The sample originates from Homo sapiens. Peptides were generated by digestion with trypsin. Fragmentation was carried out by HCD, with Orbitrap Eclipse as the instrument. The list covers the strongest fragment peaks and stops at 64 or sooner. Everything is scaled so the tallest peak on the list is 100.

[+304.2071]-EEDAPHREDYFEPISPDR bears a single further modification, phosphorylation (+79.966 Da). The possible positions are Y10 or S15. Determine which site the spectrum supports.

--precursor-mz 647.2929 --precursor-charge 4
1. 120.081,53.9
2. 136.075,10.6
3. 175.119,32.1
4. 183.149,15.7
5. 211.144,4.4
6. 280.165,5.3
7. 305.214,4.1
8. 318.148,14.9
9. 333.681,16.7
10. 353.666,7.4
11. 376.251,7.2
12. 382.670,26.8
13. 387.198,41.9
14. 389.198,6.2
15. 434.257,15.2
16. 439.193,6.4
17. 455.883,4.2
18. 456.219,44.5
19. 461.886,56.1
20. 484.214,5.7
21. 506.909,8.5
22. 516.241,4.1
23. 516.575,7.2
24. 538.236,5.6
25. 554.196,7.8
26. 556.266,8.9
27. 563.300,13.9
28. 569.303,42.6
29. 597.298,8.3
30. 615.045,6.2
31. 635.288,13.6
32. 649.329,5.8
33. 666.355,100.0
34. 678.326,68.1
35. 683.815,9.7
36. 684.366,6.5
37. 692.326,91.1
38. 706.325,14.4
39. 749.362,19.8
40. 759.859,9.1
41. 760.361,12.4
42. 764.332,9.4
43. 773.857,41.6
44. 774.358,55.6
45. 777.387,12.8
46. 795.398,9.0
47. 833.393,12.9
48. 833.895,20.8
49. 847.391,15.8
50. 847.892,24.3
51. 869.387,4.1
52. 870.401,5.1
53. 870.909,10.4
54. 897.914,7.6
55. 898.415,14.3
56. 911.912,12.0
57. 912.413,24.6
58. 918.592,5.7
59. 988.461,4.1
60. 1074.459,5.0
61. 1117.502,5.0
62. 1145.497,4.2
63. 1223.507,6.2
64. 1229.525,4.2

It is on S15, making the peptide [+304.2071]-EEDAPHREDYFEPIS[+79.9663]PDR. The assignment to S15 agrees with y(6)++ at 382.670, b(10)++ at 773.857 and b(11)++ at 847.391, while the assignment to Y10 does not.

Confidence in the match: confident, 99%
Annotation: y(6)-H3PO4 (666.355); b(9)++ (692.326); b(3) (678.326); b(9)+++ (461.886); b(10)++ isotope (774.358); Imm-F (120.081); y(4)-H3PO4 (456.219); y(5)-H3PO4 (569.303); y(3) (387.198); b(10)++ (773.857); y(1) (175.119); y(6)++ (382.670); b(12)++ isotope (912.413); b(11)++ isotope (847.892); b(4) (749.362); y(6)-H3PO4++ (333.681); b(11)++ (847.391); internal PI-CO (183.149); b(1) (434.257); b(2) (563.300); internal PHRED (635.288); b(12)++ (911.912); Imm-Y (136.075); y(14)-H3PO4++ isotope (870.909); b(9)-NH3++ (683.815); y(6) (764.332); y(7)-H3PO4 (795.398); y(4) (554.196); b(10)+++ isotope (516.575); internal HRED (538.236); y(14)-H3PO4++ (870.401); internal PI (211.144); b(10)+++ (516.241); whole tag (305.214)